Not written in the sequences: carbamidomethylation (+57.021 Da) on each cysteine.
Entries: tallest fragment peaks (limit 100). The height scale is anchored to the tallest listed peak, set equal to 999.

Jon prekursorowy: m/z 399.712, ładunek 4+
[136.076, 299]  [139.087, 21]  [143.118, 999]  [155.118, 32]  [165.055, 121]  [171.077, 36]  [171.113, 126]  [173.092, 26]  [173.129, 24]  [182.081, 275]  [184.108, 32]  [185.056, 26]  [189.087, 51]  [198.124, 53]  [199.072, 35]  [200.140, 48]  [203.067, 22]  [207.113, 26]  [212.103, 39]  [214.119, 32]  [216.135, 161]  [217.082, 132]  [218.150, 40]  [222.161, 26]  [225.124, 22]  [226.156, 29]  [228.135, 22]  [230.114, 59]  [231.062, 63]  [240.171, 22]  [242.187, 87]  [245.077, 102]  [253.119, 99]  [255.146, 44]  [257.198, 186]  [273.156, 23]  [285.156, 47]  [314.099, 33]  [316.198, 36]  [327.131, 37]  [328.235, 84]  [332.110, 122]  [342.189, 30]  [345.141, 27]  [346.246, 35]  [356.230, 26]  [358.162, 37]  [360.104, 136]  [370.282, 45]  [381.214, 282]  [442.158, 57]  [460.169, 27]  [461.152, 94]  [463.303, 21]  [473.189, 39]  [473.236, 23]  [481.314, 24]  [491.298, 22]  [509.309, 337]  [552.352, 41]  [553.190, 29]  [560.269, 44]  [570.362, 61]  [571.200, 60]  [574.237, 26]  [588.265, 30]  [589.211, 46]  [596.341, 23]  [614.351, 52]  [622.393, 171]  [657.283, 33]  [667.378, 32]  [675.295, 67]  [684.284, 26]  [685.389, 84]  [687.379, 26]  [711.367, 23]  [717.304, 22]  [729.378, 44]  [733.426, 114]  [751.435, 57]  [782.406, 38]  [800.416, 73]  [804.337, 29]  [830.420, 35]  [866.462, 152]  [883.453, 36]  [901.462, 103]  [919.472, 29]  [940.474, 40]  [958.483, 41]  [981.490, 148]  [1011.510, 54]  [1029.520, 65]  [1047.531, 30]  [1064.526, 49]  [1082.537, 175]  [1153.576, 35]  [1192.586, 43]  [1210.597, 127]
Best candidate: GISKGATDDEIKKAY
Estimated confidence: 99%
Modified residues: none; Molecular formula: C69H114N18O25; Explained intensity: 70%; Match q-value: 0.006; From protein: DnaJ homolog subfamily B member 13 (dnj-13, Q20774); Observed mass: 1594.819 Da; Order taken from the database: G1-I2, S3-K4
Matched peaks:
mz,ion
136.076,imm Y
143.118,a2
171.113,b2
173.092,int(AT)
182.081,y1
189.087,int(TD-CO)
198.124,int(SK-H2O)
199.072,int(TD-H2O)
200.140,int(KA)
203.067,int(DD-CO)
212.103,int(GAT-H2O)
216.135,int(SK)
217.082,int(TD)
230.114,int(GAT)
231.062,int(DD)
242.187,int(IK)
245.077,int(DE)
253.119,y2
255.146,int(SKG-H2O)
257.198,int(KK)
273.156,int(SKG)
314.099,int(TDD-H2O)
328.235,int(KKA)
332.110,int(TDD)
345.141,int(GATD)
358.162,int(DEI)
360.104,int(DDE)
370.282,int(IKK)
381.214,y3
461.152,int(TDDE)
473.189,int(DDEI)
491.298,y4-H2O
509.309,y4
622.393,y5
733.426,y6-H2O
751.435,y6
866.462,y7
981.490,y8
1064.526,y9-H2O
1082.537,y9
1153.576,y10
1192.586,y11-H2O
1210.597,y11

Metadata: Derived from Caenorhabditis elegans. Sample conditions: strain: syp-4::ha(ie29); gfp::cosa-1(meIs8); genotype: HA-tagged SYP-4, GFP-tagged COSA-1; material: meiotic nuclei from germline; time: young adult (48 hours after L1); medium: peptone-enriched nematode growth medium with E. coli OP50; treatment: bait: anti-HA antibody (SYP-4::HA); extract: anti-HA immunoprecipitation, in-gel digestion. Digestion was done with chymotrypsin.